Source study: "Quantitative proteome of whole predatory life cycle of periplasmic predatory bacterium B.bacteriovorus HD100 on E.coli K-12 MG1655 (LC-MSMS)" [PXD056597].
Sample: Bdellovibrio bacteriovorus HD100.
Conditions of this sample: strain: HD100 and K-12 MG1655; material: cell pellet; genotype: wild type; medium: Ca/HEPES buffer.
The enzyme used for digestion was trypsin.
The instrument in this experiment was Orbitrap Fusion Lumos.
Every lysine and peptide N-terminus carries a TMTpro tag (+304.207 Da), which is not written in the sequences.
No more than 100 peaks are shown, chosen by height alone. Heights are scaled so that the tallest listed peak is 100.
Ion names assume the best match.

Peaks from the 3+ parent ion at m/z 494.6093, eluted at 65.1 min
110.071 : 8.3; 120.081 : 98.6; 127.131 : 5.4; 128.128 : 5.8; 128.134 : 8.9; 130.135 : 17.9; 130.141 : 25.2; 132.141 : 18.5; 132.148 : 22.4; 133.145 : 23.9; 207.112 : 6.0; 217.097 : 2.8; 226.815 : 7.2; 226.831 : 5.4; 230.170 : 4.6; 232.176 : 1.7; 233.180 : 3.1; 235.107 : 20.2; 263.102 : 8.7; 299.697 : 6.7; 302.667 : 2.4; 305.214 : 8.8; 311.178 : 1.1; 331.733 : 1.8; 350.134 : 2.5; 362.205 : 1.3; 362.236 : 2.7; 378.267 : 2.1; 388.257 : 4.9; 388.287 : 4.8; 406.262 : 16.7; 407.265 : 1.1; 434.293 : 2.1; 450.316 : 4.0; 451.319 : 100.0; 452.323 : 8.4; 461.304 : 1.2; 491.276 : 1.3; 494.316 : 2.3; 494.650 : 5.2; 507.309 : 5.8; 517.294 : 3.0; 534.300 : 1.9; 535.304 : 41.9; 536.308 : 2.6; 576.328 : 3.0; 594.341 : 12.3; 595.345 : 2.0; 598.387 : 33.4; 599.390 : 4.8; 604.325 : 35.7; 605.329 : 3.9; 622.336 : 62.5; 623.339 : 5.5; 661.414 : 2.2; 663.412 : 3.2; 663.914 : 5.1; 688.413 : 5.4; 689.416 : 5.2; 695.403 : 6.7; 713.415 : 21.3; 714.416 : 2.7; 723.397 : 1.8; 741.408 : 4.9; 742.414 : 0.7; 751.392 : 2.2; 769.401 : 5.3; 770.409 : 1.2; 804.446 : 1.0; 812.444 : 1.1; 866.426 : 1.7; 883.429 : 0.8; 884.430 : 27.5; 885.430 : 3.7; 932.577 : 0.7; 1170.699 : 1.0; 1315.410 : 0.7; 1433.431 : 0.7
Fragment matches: 120.081 is imm. F, 127.131 is tag reporter, 128.128 is tag reporter, 128.134 is tag reporter, 130.135 is tag reporter, 130.141 is tag reporter, 132.141 is tag reporter, 132.148 is tag reporter, 133.145 is tag reporter, 207.112 is int SF-CO, 217.097 is int SF-H2O, 235.107 is int SF, 263.102 is int FD, 299.697 is y2++, 305.214 is intact tag, 350.134 is int SFD, 378.267 is a1, 406.262 is b1, 407.265 is b1 isotope, 434.293 is y1-NH3, 451.319 is y1, 452.323 is y1 isotope, 507.309 is a2, 517.294 is b2-H2O, 535.304 is b2, 536.308 is b2 isotope, 594.341 is a3, 595.345 is a3 isotope, 598.387 is y2, 599.390 is y2 isotope, 604.325 is b3-H2O, 605.329 is b3-H2O isotope, 622.336 is b3, 623.339 is b3 isotope, 695.403 is y3-H2O, 713.415 is y3, 714.416 is y3 isotope, 741.408 is prec++, 751.392 is b4-H2O, 769.401 is b4, 770.409 is b4 isotope, 866.426 is b5-H2O, 884.430 is b5, 885.430 is b5 isotope
Proposed sequence: TESFDFK
ID confidence: 0.99
PTMs: only the fixed ones | Chemical formula: C56[13C]14H106N10[15N]4O20 | Mass error: +0.1 ppm | Protein match: Copper chaperone PCu(A)C (Bd3224, Q6MID7) | Location: 130-136 | Measured neutral mass: 1480.806 Da | Order taken from the database: none